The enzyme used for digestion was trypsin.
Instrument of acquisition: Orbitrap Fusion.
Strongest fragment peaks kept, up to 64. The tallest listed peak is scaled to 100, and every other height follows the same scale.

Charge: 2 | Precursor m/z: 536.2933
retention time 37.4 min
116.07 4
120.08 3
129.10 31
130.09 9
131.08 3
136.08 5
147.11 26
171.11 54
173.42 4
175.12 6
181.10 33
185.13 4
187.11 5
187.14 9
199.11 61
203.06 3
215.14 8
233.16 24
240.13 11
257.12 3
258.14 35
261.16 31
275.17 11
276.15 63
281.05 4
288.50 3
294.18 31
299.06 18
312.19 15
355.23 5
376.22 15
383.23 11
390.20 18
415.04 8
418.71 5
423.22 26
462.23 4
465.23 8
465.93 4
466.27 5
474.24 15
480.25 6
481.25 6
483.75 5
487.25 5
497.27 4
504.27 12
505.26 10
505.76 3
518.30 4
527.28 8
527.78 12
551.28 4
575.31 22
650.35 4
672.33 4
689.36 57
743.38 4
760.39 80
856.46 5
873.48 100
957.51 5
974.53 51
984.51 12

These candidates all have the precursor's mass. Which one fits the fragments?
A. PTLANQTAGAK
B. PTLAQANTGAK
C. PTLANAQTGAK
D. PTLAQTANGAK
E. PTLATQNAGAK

C, peptide PTLANAQTGAK.

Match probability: 0.99
Fragment assignments:
129.10 → y1-H2O
130.09 → y1-NH3
147.11 → y1
171.11 → a2
181.10 → b2-H2O
185.13 → int. LA
187.14 → int. TL-CO
199.11 → b2
215.14 → int. TL
257.12 → int. ANA
258.14 → y3-NH3
275.17 → y3
294.18 → b3-H2O
312.19 → b3
355.23 → a4
376.22 → y4
383.23 → b4
487.25 → y5-NH3
497.27 → b5
504.27 → y5
527.28 → prec-H2O++
527.78 → prec-NH3++
551.28 → b6-NH3
575.31 → y6
672.33 → y7-NH3
689.36 → y7
760.39 → y8
856.46 → y9-NH3
873.48 → y9
974.53 → y10